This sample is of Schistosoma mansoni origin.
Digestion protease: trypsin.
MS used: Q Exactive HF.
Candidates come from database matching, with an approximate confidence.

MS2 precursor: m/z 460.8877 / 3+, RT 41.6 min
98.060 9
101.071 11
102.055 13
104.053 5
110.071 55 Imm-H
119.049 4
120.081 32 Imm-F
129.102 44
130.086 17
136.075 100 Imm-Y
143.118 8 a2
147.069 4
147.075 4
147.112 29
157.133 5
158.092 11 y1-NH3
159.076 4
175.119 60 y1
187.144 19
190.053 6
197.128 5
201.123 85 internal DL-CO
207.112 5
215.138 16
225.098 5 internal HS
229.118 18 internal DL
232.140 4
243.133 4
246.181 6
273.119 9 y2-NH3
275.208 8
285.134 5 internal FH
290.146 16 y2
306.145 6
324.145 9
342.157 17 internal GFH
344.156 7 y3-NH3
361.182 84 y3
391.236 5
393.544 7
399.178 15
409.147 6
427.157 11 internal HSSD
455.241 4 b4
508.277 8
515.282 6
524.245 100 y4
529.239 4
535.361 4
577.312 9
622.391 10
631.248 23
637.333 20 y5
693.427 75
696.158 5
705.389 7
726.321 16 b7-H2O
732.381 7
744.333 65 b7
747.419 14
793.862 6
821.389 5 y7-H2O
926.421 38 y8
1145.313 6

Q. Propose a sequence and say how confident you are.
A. LGFHSSDLYADR
ID confidence: 99%
Alternatives: none in contention

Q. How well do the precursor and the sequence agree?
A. Since the calculated m/z is 460.8896, the error works out to -4.1 ppm.

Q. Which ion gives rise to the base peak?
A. The signal at m/z 524.245 corresponds to y4, namely the last 4 residues (YADR), charge 1+.

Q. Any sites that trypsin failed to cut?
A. No.